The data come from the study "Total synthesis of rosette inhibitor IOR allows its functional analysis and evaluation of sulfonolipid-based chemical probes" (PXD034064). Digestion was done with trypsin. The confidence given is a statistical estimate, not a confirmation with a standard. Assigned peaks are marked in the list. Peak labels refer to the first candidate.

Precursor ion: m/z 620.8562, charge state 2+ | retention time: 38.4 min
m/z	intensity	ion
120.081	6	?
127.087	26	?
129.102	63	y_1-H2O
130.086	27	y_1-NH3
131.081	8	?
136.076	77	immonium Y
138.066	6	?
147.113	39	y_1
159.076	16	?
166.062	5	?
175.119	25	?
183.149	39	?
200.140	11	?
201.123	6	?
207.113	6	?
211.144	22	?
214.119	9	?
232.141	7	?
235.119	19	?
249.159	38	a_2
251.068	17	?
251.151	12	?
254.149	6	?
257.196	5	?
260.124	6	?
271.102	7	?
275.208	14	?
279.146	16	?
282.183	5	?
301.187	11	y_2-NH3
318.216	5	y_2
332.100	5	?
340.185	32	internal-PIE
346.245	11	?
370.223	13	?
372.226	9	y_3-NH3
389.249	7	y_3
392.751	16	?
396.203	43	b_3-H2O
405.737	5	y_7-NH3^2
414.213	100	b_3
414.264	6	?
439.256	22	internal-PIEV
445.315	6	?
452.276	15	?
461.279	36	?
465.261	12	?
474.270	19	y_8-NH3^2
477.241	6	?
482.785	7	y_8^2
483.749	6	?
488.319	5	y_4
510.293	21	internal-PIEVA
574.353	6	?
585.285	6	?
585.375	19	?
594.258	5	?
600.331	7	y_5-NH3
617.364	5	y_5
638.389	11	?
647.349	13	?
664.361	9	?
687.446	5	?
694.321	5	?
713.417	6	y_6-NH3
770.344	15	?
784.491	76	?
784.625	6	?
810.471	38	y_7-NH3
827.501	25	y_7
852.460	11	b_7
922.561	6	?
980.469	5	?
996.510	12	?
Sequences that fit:
1) YIHPIEVAK[Carbamyl]K (likely)